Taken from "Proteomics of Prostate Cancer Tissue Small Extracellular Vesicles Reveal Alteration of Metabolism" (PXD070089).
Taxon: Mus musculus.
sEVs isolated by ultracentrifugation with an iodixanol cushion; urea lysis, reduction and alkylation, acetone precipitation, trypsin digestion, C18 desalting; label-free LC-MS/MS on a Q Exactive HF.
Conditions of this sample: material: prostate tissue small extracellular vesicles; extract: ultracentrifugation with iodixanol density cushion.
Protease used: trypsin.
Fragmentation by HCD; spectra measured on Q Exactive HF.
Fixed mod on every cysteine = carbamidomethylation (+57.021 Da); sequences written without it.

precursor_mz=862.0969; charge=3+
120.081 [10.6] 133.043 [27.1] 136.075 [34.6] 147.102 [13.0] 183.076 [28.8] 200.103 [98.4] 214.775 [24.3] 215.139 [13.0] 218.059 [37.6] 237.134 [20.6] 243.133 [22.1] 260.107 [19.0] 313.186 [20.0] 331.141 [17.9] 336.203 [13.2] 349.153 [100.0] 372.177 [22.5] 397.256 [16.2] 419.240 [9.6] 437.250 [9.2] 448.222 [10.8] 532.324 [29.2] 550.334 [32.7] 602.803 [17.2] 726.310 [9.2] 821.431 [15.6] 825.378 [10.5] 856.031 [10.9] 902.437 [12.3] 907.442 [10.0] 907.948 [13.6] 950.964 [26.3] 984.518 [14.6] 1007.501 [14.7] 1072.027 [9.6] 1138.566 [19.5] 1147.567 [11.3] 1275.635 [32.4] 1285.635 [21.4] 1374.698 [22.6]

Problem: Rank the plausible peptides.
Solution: AQLEEISGDGSLVFHVENFDHLK, 0.99

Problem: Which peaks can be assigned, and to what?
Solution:
* 120.081 = F immonium
* 183.076 = b(2)-NH3+
* 200.103 = b(2)+
* 313.186 = b(3)+
* 372.177 = int. LEE
* 397.256 = y(3)+
* 821.431 = y(14)++
* 902.437 = y(7)+
* 907.442 = y(16)++
* 907.948 = y(16)++ M+1
* 950.964 = y(17)++
* 1007.501 = y(18)++
* 1072.027 = y(19)++
* 1138.566 = y(9)+
* 1285.635 = y(10)+

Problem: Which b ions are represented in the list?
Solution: b2 and b3.